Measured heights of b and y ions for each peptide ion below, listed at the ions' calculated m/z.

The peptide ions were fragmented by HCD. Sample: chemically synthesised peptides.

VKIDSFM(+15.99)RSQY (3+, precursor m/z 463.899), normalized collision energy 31
```
182.081(100.0) [y1],
228.171(48.1) [b2],
228.644(2.1) [b4++],
272.160(2.5) [b5++],
310.140(8.3) [y2],
341.255(19.1) [b3],
345.695(1.3) [b6++],
397.172(1.1) [y3],
424.192(1.8) [y6++],
456.282(11.6) [b4],
497.263(7.6) [b8++],
540.779(12.7) [b9++],
543.314(25.7) [b5],
553.273(31.2) [y4],
604.808(14.2) [b10++],
645.811(13.7) [y10++],
690.382(11.3) [b6],
700.308(41.2) [y5],
847.377(2.6) [y6],
934.409(4.7) [y7],
1049.436(6.0) [y8]
```

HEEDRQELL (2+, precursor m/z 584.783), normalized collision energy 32
```
132.102(5.9) [y1],
245.186(7.2) [y2],
267.109(28.1) [b2],
462.694(72.4) [b7++],
519.236(39.3) [b8++],
658.388(10.3) [y5],
773.415(16.1) [y6],
902.458(69.7) [y7],
924.381(16.1) [b7],
1031.500(100.0) [y8]
```

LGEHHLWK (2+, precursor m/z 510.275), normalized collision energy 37
```
147.113(68.0) [y1],
171.113(17.0) [b2],
287.640(3.0) [b5++],
333.192(55.8) [y2],
344.182(3.1) [b6++],
360.701(20.6) [y5++],
425.222(2.4) [y6++],
437.214(32.3) [b4],
437.222(32.3) [b7++],
446.276(17.2) [y3],
453.733(31.4) [y7++],
574.273(100.0) [b5],
583.335(33.5) [y4],
687.357(42.3) [b6],
720.394(17.5) [y5],
849.437(3.4) [y6],
873.437(7.9) [b7],
906.458(20.8) [y7]
```

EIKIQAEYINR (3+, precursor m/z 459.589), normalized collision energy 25
```
175.119(4.2) [y1],
201.627(3.5) [y3++],
243.134(1.1) [b2],
283.158(13.4) [y4++],
289.162(31.6) [y2],
342.208(0.4) [b6++],
347.680(0.5) [y5++],
383.198(0.9) [y6++],
402.246(53.8) [y3],
406.729(0.5) [b7++],
447.227(0.3) [y7++],
565.309(100.0) [y4],
567.817(18.1) [y9++],
612.372(1.4) [b5],
624.359(2.5) [y10++],
683.409(2.9) [b6],
694.352(24.6) [y5],
765.389(14.4) [y6],
812.451(2.6) [b7],
893.448(1.2) [y7],
975.515(0.7) [b8],
1006.532(0.8) [y8]
```

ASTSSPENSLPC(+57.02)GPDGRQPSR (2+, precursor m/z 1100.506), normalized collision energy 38
```
159.076(4.0) [b2],
175.119(22.6) [y1],
359.204(29.3) [y3],
487.262(16.3) [y4],
613.788(24.0) [y11++],
670.330(9.1) [y12++],
700.385(100.0) [y6],
713.846(10.9) [y13++],
770.868(36.7) [y14++],
861.358(4.3) [b9],
883.916(28.9) [y16++],
927.432(13.2) [y17++],
970.948(10.8) [y18++],
1021.471(4.6) [y19++],
1226.569(5.2) [y11]
```

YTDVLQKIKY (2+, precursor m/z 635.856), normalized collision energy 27
```
182.081(17.0) [y1],
265.118(61.4) [b2],
310.176(69.6) [y2],
380.145(76.7) [b3],
396.753(2.6) [y6++],
423.260(11.7) [y3],
446.287(9.3) [y7++],
479.214(29.8) [b4],
503.800(28.1) [y8++],
545.319(24.6) [b9++],
551.355(32.7) [y4],
554.324(76.6) [y9++],
592.298(17.7) [b5],
679.414(41.8) [y5],
720.356(15.1) [b6],
792.498(87.1) [y6],
848.451(17.0) [b7],
891.566(29.2) [y7],
961.535(89.3) [b8],
1006.593(100.0) [y8],
1089.630(5.7) [b9],
1107.641(29.4) [y9]
```

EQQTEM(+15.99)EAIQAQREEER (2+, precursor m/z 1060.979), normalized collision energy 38
```
175.119(100.0) [y1],
258.108(40.0) [b2],
304.162(97.4) [y2],
386.167(11.0) [b3],
433.204(27.7) [y3],
487.215(8.4) [b4],
562.247(24.0) [y4],
615.315(65.4) [y10++],
679.837(11.2) [y11++],
718.348(8.5) [y5],
1229.623(8.2) [y10]
```

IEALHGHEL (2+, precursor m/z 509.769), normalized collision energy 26
```
132.102(13.4) [y1],
243.134(82.6) [b2],
261.145(10.3) [y2],
314.171(38.9) [b3],
379.701(20.0) [b7++],
388.706(37.2) [y7++],
398.203(8.7) [y3],
444.222(64.6) [b8++],
453.227(74.3) [y8++],
455.225(20.3) [y4],
564.314(12.8) [b5],
592.284(47.8) [y5],
705.368(21.2) [y6],
758.394(30.2) [b7],
776.405(100.0) [y7],
887.437(8.2) [b8],
905.448(43.9) [y8]
```